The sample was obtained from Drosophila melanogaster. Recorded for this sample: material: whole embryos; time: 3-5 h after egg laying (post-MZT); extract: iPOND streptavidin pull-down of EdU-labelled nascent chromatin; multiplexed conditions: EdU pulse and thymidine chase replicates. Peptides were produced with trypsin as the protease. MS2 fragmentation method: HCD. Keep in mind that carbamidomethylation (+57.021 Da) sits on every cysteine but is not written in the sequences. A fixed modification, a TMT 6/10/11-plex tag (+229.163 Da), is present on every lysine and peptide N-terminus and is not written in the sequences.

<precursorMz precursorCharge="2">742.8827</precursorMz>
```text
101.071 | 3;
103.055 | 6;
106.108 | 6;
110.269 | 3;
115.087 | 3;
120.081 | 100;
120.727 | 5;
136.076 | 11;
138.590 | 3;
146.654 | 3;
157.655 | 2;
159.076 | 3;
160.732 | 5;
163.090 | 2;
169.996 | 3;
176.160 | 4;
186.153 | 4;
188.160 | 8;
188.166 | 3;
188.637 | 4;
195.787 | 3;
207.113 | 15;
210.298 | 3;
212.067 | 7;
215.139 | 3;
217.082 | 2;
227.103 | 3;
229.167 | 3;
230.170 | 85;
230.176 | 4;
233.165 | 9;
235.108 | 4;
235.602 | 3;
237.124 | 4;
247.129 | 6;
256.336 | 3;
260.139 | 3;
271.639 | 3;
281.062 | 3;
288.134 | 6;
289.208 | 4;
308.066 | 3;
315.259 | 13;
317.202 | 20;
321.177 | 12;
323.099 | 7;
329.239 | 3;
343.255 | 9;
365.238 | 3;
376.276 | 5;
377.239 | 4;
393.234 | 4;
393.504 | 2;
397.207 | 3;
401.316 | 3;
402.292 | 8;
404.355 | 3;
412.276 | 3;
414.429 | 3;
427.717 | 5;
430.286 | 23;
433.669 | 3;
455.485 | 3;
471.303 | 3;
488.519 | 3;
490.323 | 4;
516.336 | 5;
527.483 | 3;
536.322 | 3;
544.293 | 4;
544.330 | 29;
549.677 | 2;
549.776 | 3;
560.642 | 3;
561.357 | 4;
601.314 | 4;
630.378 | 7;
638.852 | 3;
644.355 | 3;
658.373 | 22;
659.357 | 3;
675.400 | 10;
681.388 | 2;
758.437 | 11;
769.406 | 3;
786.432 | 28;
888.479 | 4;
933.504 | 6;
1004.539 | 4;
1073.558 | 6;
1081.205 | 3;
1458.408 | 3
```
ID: SLNNQFASFID [high, 99%]
Modifications: only the fixed ones
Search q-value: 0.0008
Neutral mass: 1483.751 Da
Residues whose order the peaks leave open: S8-F9, I10-D11
Ion assignments:
y2: 247.129
b1: 317.202
b2: 430.286
b3: 544.330
b4: 658.373
b5: 786.432
b6: 933.504
b7: 1004.539
b2-H2O: 412.276
b5-NH3: 769.406
b8-H2O: 1073.558
a1: 289.208
a2: 402.292
a3: 516.336
a4: 630.378
a5: 758.437
immonium Q: 101.071
immonium F: 120.081
cleaved tag: 230.170